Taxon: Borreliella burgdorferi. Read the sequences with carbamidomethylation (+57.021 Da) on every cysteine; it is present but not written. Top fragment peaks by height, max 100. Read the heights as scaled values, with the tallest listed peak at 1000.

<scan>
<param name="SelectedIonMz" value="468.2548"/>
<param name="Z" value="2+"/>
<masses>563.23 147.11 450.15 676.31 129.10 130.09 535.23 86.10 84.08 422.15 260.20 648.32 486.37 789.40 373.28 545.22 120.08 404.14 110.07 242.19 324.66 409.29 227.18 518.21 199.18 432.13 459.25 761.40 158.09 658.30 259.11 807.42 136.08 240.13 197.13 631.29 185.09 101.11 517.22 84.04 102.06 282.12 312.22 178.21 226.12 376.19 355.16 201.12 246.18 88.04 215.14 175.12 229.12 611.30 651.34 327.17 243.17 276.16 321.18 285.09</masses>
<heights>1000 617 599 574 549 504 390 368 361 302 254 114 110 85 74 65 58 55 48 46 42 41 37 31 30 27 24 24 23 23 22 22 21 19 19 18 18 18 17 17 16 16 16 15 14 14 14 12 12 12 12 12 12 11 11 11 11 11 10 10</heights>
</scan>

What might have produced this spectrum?
[Acetyl]-YDELLIK
Assignment confidence: 85%
Competing matches: nothing close

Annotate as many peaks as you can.
- y(1), 147.11
- y(2), 260.20
- y(3), 373.28
- y(4), 486.37
- b(3), 450.15
- b(4), 563.23
- b(5), 676.31
- b(6), 789.40
- y(1)-H2O, 129.10
- y(1)-NH3, 130.09
- y(2)-H2O, 242.19
- y(2)-NH3, 243.17
- b(3)-H2O, 432.13
- b(4)-H2O, 545.22
- b(5)-H2O, 658.30
- a(3), 422.15
- a(4), 535.23
- a(5), 648.32
- a(6), 761.40
- precursor-H2O++, 459.25
- internal-LL-CO, 199.18
- internal-LL, 227.18
- imm(E-H2O), 84.04
- imm(K-NH3), 84.08
- imm(L/I), 86.10
- imm(D), 88.04
- imm(K), 101.11
- imm(E), 102.06
- imm(Y), 136.08

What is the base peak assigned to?
Identity of m/z 563.23: b(4) - the first 4 residues (YDEL), charge 1+.